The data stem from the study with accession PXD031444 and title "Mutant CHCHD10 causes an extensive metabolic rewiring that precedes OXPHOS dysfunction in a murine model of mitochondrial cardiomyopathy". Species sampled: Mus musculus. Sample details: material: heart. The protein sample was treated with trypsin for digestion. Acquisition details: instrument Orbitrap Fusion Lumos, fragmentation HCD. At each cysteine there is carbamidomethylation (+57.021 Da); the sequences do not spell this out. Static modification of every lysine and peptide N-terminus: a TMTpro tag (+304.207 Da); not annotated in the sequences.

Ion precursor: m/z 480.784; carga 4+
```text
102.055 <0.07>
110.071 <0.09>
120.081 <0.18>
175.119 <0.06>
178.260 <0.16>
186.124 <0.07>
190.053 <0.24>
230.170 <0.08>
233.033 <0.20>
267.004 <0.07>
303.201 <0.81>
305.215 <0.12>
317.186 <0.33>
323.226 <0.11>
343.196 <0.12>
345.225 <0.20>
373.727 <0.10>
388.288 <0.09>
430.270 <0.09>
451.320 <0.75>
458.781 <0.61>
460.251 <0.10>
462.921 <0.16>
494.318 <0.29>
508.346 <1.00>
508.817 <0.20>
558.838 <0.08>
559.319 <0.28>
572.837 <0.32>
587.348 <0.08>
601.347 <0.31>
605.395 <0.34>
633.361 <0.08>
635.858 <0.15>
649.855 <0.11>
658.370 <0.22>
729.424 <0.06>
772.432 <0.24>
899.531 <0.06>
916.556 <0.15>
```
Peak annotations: y1 +K at 451.320; y2 +G at 508.346; y3 +P at 605.395; y3++ at 303.201; b3 +RGD at 633.361; b3++ at 317.186; b4++ +I at 373.727; b5++ +I at 430.270; b6 +G at 916.556; b6++ at 458.781; b8++ +VE at 572.837; b9++ +G at 601.347; b10++ +N at 658.370; b4-NH3 at 729.424; b6-NH3 at 899.531; b10-NH3++ at 649.855; immonium E at 102.055; whole tag at 305.215
Peptide call: RGDIIGVEGNPGK, 0.99
Formula: C71[13C]14H144N20[15N]4O25
Monoisotopic mass: 1919.1086 Da
Intensity explained: 63%
Cleavages seen: 9 of 12
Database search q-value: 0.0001
Protein: Lysine--tRNA ligase (Kars1, Q99MN1)
Location: 176-188
Order taken from the database: R1-D3, V7-E8